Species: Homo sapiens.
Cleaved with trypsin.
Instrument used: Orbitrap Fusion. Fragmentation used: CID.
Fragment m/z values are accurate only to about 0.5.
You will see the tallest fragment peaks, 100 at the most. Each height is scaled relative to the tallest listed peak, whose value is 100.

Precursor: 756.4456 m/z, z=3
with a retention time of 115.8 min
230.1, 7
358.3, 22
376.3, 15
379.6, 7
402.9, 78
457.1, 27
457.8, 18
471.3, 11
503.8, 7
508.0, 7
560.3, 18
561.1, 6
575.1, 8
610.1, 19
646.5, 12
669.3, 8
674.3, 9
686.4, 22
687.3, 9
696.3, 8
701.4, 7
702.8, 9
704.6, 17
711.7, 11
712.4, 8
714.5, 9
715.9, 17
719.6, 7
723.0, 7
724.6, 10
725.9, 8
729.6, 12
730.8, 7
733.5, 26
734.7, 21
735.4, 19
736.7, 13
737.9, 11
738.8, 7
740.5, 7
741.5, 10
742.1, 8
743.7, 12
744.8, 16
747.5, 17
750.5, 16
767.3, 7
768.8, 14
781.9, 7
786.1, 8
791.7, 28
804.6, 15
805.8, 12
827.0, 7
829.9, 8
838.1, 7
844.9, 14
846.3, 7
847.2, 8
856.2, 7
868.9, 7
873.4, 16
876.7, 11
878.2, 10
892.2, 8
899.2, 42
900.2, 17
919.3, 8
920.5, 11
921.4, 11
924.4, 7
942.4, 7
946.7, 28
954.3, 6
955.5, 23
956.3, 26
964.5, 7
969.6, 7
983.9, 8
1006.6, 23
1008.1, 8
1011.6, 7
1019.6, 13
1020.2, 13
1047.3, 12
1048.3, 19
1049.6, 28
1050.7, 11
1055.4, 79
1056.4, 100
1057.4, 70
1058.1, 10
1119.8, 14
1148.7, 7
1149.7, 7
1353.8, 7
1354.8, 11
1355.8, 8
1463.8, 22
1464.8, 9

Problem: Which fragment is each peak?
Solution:
376.3: y(1)
733.5: y(2)
804.6: y(3)
402.9: y(3)^2
1006.6: y(5)
503.8: y(5)^2
1119.8: y(6)
610.1: y(7)^2
791.7: y(10)^2
899.2: y(12)^2
955.5: y(13)^2
471.3: b(2)
686.4: b(4)
920.5: b(6)
1049.6: b(7)
1148.7: b(8)
575.1: b(8)^2
1463.8: b(11)
740.5: b(5)-17
358.3: b(1) or y(1)-18
946.7: b(13)^2 or y(13)-18^2
750.5: prec-18^3
687.3: b(4) isotope
1050.7: b(7) isotope
1464.8: b(11) isotope

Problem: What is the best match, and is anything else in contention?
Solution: (tmt)-QISQAYEVLSDAK(tmt)K(tmt)
Reliability: 99%
Not ruled out: none

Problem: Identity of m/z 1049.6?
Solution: Ion: b(7). m/z: 1049.6. Corresponds to the first 7 residues (QISQAYE), charge 1+.

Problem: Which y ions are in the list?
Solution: y1, y2, y3, y5, y6, y7, y10, y12 and y13.

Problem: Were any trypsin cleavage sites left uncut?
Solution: Missed sites: 1, after K13.

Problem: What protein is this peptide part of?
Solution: DnaJ homolog subfamily A member 1 (DNAJA1, P31689), residues 47 to 60.